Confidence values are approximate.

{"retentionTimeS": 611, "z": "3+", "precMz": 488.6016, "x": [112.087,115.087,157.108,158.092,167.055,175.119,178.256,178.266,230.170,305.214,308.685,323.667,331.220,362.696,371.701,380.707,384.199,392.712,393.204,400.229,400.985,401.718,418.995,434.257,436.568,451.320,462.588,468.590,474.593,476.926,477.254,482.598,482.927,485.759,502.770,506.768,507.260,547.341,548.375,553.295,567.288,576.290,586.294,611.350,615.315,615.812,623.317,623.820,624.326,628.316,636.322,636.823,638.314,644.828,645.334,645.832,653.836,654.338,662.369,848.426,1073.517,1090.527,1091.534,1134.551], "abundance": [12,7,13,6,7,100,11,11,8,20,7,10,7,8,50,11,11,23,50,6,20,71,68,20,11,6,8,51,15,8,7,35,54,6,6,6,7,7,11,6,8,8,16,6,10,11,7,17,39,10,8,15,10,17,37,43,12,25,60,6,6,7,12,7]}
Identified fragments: y1 at 175.119 | y2 at 331.220 | y4^2+ at 308.685 | y6^2+ at 401.718 | b1 at 434.257 | b2 at 547.341 | b3 at 662.369 | b5 at 848.426 | b6^2+ at 502.770 | b7^2+ at 567.288 | y1-18 at 157.108 | y1-17 at 158.092 | y6-18^2+ at 392.712 | y6-17^2+ at 393.204 | y8-18^2+ at 506.768 | y8-17^2+ at 507.260 | b8-17^2+ at 636.823 | prec-18^3+ at 482.598 | prec-17^3+ at 482.927 | immonium R-17 at 112.087 | whole tag at 305.214
Peptide call: [TMTpro]-ELDGERERR (very strong)
PTMs: a TMTpro tag on the N-terminus; Monoisotopic mass: 1462.7813 Da; Precursor mass error: +1.1 ppm; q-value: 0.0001; Protein match: Tropomyosin alpha-4 chain (Tpm4, Q6IRU2); Protein positions: 34-42

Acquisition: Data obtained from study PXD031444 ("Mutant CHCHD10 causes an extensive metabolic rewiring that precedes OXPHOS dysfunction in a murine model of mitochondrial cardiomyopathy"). Organism of origin: Mus musculus. The sample: material: heart. Protein cleavage by trypsin. Instrument: Orbitrap Fusion Lumos; fragmentation: HCD.